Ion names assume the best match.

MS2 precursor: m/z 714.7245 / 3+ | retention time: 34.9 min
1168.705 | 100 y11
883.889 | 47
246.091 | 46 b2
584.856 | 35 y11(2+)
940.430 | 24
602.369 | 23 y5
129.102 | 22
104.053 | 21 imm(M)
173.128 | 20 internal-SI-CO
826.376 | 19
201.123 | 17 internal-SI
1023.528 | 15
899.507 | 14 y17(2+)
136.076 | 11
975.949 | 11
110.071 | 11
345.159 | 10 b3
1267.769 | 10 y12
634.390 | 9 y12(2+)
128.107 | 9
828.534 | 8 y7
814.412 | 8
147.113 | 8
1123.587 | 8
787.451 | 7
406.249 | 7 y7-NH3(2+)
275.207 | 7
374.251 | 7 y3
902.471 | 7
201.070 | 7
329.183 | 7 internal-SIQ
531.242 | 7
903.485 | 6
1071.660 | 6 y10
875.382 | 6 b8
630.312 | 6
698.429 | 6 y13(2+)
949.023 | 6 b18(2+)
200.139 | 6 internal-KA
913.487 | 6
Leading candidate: MNVSDSIQVPSGVLLIDKAR, 99%
Modified residues: none
Elemental formula: C92H160N26O30S
Monoisotopic mass: 2141.1514 Da
Precursor error: +0.1 ppm
Protein match: tRNA pseudouridine synthase B (truB, B2UQ50)

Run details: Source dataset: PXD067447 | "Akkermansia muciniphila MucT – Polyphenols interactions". Source organism: Akkermansia muciniphila ATCC BAA-835. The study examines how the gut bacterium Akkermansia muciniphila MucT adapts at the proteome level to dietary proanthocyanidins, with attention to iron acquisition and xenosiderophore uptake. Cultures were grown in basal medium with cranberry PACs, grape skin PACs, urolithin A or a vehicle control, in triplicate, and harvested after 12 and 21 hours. Experimental condition: strain: MucT (ATCC BAA-835); material: cells; medium: basal medium; treatment: vehicle control; time: 21 h. For digestion, trypsin was used. Mass spectrometer Orbitrap Exploris 480, fragmentation HCD.